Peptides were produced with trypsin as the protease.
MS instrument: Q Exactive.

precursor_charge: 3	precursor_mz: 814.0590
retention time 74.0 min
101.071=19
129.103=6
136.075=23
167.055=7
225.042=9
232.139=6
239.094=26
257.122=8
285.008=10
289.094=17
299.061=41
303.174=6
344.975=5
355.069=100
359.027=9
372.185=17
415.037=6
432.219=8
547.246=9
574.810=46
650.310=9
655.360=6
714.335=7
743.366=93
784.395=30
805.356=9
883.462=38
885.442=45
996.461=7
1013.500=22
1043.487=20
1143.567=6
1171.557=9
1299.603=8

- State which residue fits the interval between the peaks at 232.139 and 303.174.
  A residue mass of 71.037, that of alanine (A), matches the observed gap of 71.035.

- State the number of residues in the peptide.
  22 residues in total.

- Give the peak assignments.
  y2	232.139
y3	303.174
y4	432.219
y5	547.246
y7	743.366
y7^2+	372.185
y9	885.442
y10	1013.500
b6	655.360
b7	784.395
b8	883.462
b9	1043.487
b10	1171.557
b11	1299.603
b11^2+	650.310
b12^2+	714.335
y10-NH3	996.461
int(QQ)	257.122
int(C[+57.0215]Q)	289.094
Imm-Q	101.071

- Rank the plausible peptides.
  ALRDQAEVC[+57.0215]QQQQAAPVDEAGR
Assignment confidence: confident

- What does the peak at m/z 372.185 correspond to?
  For m/z 372.185, the assignment is y7^2+: the last 7 residues (PVDEAGR), charge 2+.